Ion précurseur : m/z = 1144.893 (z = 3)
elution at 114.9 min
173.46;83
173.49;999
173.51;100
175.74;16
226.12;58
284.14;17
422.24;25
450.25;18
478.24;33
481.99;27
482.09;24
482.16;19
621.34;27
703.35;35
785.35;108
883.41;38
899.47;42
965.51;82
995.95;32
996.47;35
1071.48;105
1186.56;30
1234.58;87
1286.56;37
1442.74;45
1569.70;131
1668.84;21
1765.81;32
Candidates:
- AVSSPVAGPAQPPPWPQPVPWSQPAFYDSSER, 60%
Precursor neutral mass: 3431.657 Da
Ions assigned: 1569.70: y(13), 785.35: y(13)^2, 1071.48: y(9), 1234.58: y(21)^2, 965.51: b(11), 226.12: int. AGP, 1442.74: b(15), 883.41: y(15)^2, 1286.56: y(11), 703.35: int. PPPWPQ, 1765.81: y(15), 422.24: int. PQPV

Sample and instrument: Sample source (organism): Sus scrofa. Sample conditions: material: vocal fold; treatment: native (not decellularized). The protein sample was treated with trypsin for digestion. Instrument: Orbitrap Fusion.